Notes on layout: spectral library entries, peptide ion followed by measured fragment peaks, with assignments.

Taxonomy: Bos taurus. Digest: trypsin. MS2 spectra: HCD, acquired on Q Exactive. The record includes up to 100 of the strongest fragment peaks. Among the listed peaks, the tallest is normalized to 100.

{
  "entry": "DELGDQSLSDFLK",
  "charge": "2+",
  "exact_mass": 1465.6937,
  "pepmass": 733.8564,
  "peakList": [[141.689,10],[143.118,15],[147.113,77,"y1"],[153.910,10],[157.134,17],[159.091,25],[170.061,16],[171.076,20],[173.128,25],[175.120,22],[183.148,11],[185.128,18],[187.108,11],[191.396,12],[201.123,52],[207.115,10],[213.088,18],[215.139,15],[217.083,39,"a2"],[219.080,35],[226.118,31],[229.119,26],[233.165,68],[244.092,17],[244.165,20],[245.077,100,"b2"],[247.075,23],[260.198,16,"y2"],[261.159,29],[275.173,11],[286.141,19,"int. LGD"],[301.188,14],[303.991,70],[310.179,17],[316.113,21],[319.674,10],[350.219,12],[355.123,10],[393.184,10],[426.234,11],[428.287,14],[486.222,11],[589.283,28],[609.322,48,"y5"],[612.319,15],[624.310,19],[628.338,32],[632.812,15],[633.313,43],[652.771,12],[654.711,13],[668.319,14],[690.272,17],[696.912,11],[705.396,27,"y6-NH3"],[708.340,13],[722.404,17,"y6"],[727.319,14],[747.391,14],[785.368,12],[796.386,16],[804.394,13],[809.439,42,"y7"],[822.424,19],[840.390,22,"b8-H2O"],[851.438,13],[868.457,15],[879.442,14],[892.459,15],[920.452,14],[938.485,11],[943.442,30],[968.492,18],[973.443,16],[974.421,17],[993.562,17],[1039.510,20],[1040.517,34],[1052.511,28,"y9"],[1054.495,16],[1055.513,17],[1056.525,24],[1071.506,18],[1109.551,97,"y10"],[1158.540,14],[1222.627,23,"y11"],[1265.627,14],[1453.644,14]]
}
Probability: 99%

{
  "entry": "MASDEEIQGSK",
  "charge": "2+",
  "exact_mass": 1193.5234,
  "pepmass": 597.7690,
  "peakList": [[147.113,13,"y1"],[155.081,7],[157.098,5],[158.064,6],[159.077,3],[171.076,6],[173.129,7],[175.073,5],[175.090,73,"a2"],[175.119,10],[186.087,5],[201.123,4],[203.085,40,"b2"],[215.613,10],[215.639,40],[216.100,4],[226.082,6],[240.133,4],[242.114,5],[244.094,37],[244.166,16],[246.098,8],[285.156,4],[290.116,6,"b3"],[291.167,21,"y3"],[303.976,10],[323.208,6],[329.192,4],[332.113,3],[338.135,4],[341.219,73],[350.146,12],[369.201,5],[379.682,6],[401.219,4,"y4-H2O"],[402.198,5,"y4-NH3"],[418.681,4],[419.230,15],[459.156,4],[460.229,6],[461.150,6,"int. SDEE"],[468.206,6],[468.705,25],[475.718,4],[487.719,6],[488.217,8,"y9-NH3(2+)"],[488.712,4],[490.202,4],[494.201,6],[495.207,9],[496.200,4],[496.719,11],[497.220,29],[500.240,4],[519.249,5],[532.309,17,"y5"],[540.732,8],[548.263,6],[565.244,7],[566.243,9],[567.240,12],[579.755,6],[580.279,4],[588.274,4],[588.770,12],[606.283,8],[631.272,4],[645.309,5],[661.351,15,"y6"],[681.262,5],[690.359,22],[707.275,4],[719.356,5],[751.325,8],[752.319,13],[755.305,4],[758.355,10],[778.855,6],[790.400,20,"y7"],[791.393,6],[825.413,4],[830.303,5],[834.351,5],[835.344,12],[836.355,25],[837.352,34],[839.353,14],[854.381,25],[905.421,27,"y8"],[910.446,14],[936.411,8],[950.433,9],[974.437,7,"y9-H2O"],[975.427,4,"y9-NH3"],[992.454,100,"y9"],[1045.470,5],[1063.494,44,"y10"],[1064.482,18],[1080.476,15],[1096.531,4]]
}
Probability: 99%